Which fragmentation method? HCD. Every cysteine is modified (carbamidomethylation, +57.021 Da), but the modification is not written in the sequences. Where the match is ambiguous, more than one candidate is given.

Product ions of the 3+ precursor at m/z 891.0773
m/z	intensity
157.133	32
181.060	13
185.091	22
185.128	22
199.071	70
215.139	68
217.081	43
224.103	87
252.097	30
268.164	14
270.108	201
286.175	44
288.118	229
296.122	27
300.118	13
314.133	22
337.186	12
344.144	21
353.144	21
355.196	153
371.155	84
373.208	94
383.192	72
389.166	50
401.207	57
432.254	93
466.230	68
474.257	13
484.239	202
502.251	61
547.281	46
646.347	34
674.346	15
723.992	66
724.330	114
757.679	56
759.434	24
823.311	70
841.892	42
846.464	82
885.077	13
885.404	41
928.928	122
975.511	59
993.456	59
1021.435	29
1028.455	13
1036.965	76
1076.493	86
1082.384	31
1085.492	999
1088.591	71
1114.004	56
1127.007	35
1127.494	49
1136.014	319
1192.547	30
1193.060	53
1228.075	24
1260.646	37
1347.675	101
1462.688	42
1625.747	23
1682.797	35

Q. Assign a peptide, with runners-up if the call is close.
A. ESAITPSESSGYDSGDIESLVDREK (very high)

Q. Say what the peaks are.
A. internal AI-CO 157.133, internal PS 185.091, internal AI 185.128, b2-H2O 199.071, internal IT 215.139, b2 217.081, internal AIT-H2O 268.164, b3-H2O 270.108, internal AIT 286.175, b3 288.118, internal PSE-H2O 296.122, internal PSE 314.133, a4 373.208, b4-H2O 383.192, b4 401.207, y3 432.254, a5 474.257, b5-H2O 484.239, b5 502.251, y4 547.281, y5 646.347, y12²⁺ 674.346, y6 759.434, y15²⁺ 841.892, y7 846.464, parent-H2O³⁺ 885.077, y16²⁺ 885.404, y17²⁺ 928.928, y8 975.511, y18²⁺ 993.456, b11-H2O 1028.455, y19²⁺ 1036.965, y20-H2O²⁺ 1076.493, y20²⁺ 1085.492, y9 1088.591, y21-H2O²⁺ 1127.007, y21-NH3²⁺ 1127.494, y21²⁺ 1136.014, y22²⁺ 1192.547, y23²⁺ 1228.075, y11 1260.646, y12 1347.675, y13 1462.688, y14 1625.747, y15 1682.797

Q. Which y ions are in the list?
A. y3, y4, y5, y6, y7, y8, y9, y11, y12, y13, y14, y15, y16, y17, y18, y19, y20, y21, y22 and y23.

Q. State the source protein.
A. Kinesin-like protein KIF1B (KIF1B, O60333), residues 1555 to 1579.

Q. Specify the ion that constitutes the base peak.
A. The ion y20²⁺ accounts for m/z 1085.492: the last 20 residues (PSESSGYDSGDIESLVDREK), charge 2+.